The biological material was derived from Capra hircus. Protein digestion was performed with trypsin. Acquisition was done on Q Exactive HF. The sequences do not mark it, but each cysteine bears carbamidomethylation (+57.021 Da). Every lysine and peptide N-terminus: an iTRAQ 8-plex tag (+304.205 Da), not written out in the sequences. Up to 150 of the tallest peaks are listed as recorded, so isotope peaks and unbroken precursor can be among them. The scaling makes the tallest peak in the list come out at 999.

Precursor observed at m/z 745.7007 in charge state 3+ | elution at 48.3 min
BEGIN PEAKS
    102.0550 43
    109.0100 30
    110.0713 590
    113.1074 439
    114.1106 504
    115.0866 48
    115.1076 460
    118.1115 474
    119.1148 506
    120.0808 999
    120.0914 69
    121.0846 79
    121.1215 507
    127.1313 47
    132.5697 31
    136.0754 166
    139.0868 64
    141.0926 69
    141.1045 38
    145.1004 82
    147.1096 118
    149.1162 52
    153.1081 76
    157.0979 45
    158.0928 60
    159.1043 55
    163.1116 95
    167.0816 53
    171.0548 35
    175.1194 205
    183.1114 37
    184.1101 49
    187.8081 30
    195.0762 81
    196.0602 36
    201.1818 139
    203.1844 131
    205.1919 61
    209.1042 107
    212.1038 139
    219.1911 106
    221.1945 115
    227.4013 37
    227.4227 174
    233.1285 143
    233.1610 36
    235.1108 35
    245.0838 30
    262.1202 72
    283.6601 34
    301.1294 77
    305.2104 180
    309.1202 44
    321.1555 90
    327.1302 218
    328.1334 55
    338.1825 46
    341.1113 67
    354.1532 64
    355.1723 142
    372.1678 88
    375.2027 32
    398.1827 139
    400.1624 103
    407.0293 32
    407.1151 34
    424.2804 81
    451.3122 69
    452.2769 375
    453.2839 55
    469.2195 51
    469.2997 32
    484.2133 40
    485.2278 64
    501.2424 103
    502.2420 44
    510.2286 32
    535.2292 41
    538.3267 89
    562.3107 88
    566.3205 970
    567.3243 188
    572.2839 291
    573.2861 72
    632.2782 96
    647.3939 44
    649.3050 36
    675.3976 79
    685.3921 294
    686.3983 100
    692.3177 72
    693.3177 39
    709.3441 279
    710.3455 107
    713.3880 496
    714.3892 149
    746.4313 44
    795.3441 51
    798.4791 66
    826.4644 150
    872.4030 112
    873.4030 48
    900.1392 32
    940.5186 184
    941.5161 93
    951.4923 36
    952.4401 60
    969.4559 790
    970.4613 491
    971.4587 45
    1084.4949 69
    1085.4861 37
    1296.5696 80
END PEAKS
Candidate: FNFLNPNDPYHAYYR
Probability: 99%
Molecular formula: C99[13C]7H143N26[15N]O27
Theoretical neutral mass: 2234.0852 Da
Precursor mass error: -2.2 ppm
Intensity explained: 73%
Bond coverage: 13 of 14
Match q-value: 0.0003
Species: Capra hircus
Measured neutral mass: 2234.080 Da
Assigned peaks: y1+ +R (175.1194) | y2+ +Y (338.1825) | y3+ +Y (501.2424) | y4+ +A (572.2839) | y5+ +H (709.3441) | y5++ (355.1723) | y6+ +Y (872.4030) | y7+ +P (969.4559) | y7++ (485.2278) | y8+ +D (1084.4949) | b1+ +F (452.2769) | b2+ +N (566.3205) | b3+ +F (713.3880) | b4+ +L (826.4644) | b5+ +N (940.5186) | y1-NH3+ (158.0928) | y2-NH3+ (321.1555) | y3-NH3+ (484.2133) | y5-NH3+ (692.3177) | y7-NH3+ (952.4401) | a1+ (424.2804) | a2+ (538.3267) | a3+ (685.3921) | a4+ (798.4791) | internal-HA (209.1042) | internal-NP (212.1038) | internal-NF (262.1202) | internal-YH (301.1294) | internal-PND (327.1302) | internal-YHA (372.1678) | internal-NFL (375.2027) | internal-PYH (398.1827) | internal-PYHA (469.2195) | internal-YHAY (535.2292) | internal-PYHAY (632.2782) | internal-PYHAYY (795.3441) | imm. H (110.0713) | imm. Y (136.0754) | tag ion (305.2104) | reporter (113.1074) | reporter (114.1106) | reporter (115.1076) | reporter (118.1115) | reporter (119.1148) | reporter (121.1215) | internal-PND iso1 (328.1334) | b1+ iso1 (453.2839) | y3+ iso1 (502.2420) | b2+ iso1 (567.3243) | y4+ iso1 (573.2861) | a3+ iso1 (686.3983) | y5-NH3+ iso1 (693.3177) | y5+ iso1 (710.3455) | b3+ iso1 (714.3892) | y6+ iso1 (873.4030) | b5+ iso1 (941.5161) | y7+ iso1 (970.4613) | y7+ iso2 (971.4587)